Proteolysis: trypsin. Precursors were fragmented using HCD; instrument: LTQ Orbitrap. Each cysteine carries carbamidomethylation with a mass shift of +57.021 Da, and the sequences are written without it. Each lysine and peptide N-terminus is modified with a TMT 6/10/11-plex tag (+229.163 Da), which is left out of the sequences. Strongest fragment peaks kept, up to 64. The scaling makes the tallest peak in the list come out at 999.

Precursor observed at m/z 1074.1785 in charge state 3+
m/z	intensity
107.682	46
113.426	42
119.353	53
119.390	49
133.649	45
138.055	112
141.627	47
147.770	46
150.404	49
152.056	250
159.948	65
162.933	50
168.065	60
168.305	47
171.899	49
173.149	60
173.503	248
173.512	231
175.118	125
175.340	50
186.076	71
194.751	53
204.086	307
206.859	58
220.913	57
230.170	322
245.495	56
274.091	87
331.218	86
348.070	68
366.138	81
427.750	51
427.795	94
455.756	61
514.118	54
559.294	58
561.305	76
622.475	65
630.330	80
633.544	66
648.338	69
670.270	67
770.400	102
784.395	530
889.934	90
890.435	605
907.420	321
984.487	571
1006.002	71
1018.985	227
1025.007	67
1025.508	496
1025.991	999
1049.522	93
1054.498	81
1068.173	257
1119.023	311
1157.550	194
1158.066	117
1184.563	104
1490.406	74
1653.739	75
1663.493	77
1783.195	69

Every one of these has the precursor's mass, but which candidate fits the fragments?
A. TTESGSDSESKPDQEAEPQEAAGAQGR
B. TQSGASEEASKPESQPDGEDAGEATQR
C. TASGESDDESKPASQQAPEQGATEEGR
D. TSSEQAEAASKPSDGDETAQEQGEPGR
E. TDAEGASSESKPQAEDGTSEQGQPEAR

Option: A; peptide: TTESGSDSESKPDQEAEPQEAAGAQGR. Totals of matched b and y ions: 18 for A, 3 for B, 2 for C, 2 for D and 2 for E.

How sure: 99%
Ion assignments: 175.118 -> y1, 230.170 -> cleaved tag, 331.218 -> b1, 559.294 -> y6, 561.305 -> b3, 630.330 -> y7, 648.338 -> b4, 670.270 -> internal PDQEAE, 784.395 -> b11++, 890.435 -> b13++, 907.420 -> b7, 984.487 -> y10, 1006.002 -> y17++, 1018.985 -> b15++, 1049.522 -> y18++, 1054.498 -> b16++, 1068.173 -> parent-H2O+++, 1119.023 -> b17++, 1157.550 -> y20++, 1184.563 -> y12, 1653.739 -> y16